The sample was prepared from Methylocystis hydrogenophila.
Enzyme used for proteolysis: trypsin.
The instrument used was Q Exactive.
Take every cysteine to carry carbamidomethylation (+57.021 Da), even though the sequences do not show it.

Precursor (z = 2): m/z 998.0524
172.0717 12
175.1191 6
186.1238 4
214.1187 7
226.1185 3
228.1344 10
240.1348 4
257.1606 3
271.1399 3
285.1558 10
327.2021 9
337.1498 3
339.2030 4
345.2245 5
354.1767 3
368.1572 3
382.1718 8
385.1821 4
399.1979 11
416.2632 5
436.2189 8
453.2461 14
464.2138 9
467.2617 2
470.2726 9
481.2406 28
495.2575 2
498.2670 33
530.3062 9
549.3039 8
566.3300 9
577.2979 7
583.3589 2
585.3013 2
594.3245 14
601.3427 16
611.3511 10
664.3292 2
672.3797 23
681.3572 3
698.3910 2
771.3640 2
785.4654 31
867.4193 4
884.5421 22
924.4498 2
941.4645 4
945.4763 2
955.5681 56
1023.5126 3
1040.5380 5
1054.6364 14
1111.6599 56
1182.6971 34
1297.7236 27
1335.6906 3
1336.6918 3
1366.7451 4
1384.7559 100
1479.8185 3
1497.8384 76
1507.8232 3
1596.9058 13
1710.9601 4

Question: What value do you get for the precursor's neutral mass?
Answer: 1994.090 Da [(m/z − 1.00728) × 2].

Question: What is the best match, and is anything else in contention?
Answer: GNLNVISDAGVAVLAANAGLR, 0.98

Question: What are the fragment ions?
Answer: y1 at 175.12, y3 at 345.22, y4 at 416.26, y5 at 530.31, y6 at 601.34, y7 at 672.38, y8 at 785.47, y10 at 955.57, y11 at 1054.64, y12 at 1111.66, y13 at 1182.70, y14 at 1297.72, y15 at 1384.76, y16 at 1497.84, y17 at 1596.91, y18 at 1710.96, b2 at 172.07, b3 at 285.16, b4 at 399.20, b5 at 498.27, b6 at 611.35, b10 at 941.46, b11 at 1040.54, y15-H2O at 1366.75, y16-H2O at 1479.82, b4-NH3 at 382.17, b5-NH3 at 481.24, b6-NH3 at 594.32, b7-NH3 at 681.36, b9-NH3 at 867.42, b10-NH3 at 924.45, b11-NH3 at 1023.51, a3 at 257.16, a5 at 470.27, a6 at 583.36, NV-CO internal at 186.12, NV internal at 214.12, NL internal at 228.13, LNV internal at 327.20

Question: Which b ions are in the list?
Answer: b2, b3, b4, b5, b6, b10 and b11.